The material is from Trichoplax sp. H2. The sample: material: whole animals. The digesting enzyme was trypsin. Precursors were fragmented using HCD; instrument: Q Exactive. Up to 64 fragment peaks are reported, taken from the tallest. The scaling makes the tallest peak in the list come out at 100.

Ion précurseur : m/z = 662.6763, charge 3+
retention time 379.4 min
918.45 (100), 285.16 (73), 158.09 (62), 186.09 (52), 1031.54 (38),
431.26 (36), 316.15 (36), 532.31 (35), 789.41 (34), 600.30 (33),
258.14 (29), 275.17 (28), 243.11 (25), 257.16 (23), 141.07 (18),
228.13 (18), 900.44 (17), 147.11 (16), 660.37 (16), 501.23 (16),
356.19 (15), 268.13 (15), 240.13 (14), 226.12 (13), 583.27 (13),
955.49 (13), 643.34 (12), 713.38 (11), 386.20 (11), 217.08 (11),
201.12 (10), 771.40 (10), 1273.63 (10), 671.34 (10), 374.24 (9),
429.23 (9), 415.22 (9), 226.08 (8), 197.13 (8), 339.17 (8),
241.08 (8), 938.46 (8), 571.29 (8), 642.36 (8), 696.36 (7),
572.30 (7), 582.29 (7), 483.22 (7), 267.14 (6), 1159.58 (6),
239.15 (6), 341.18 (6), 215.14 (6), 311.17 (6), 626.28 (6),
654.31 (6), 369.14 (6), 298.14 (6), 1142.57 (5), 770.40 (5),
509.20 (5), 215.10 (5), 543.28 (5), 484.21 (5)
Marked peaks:
147.11 → y1
158.09 → a2
186.09 → b2
201.12 → int VT
215.10 → int DV
217.08 → int TD
228.13 → int LN
243.11 → int NQ
257.16 → a3
258.14 → y2-17
267.14 → b3-18
268.13 → b3-17
275.17 → y2
285.16 → b3
298.14 → int VTD-18
316.15 → int VTD
356.19 → int LNQ
374.24 → y3
386.20 → b4
415.22 → int VTDV
429.23 → int TDVL
431.26 → y4
483.22 → b5-18
484.21 → b5-17
501.23 → b5
532.31 → y5
571.29 → y10-18^2
572.30 → a6
582.29 → b6-18
583.27 → b6-17
600.30 → b6
642.36 → y6-18
643.34 → y6-17
660.37 → y6
696.36 → b7-17
713.38 → b7
771.40 → y7-18
789.41 → y7
900.44 → y8-18
918.45 → y8
938.46 → b9-17
955.49 → b9
1031.54 → y9
1142.57 → y10-17
1273.63 → y11
Peptide: NAVTDVLNQIEEQTGVQK
Confidence: very high, 99%
Could also be: none
Modifications: none | Calculated mass: 1985.0065 Da | Intensity explained: 86%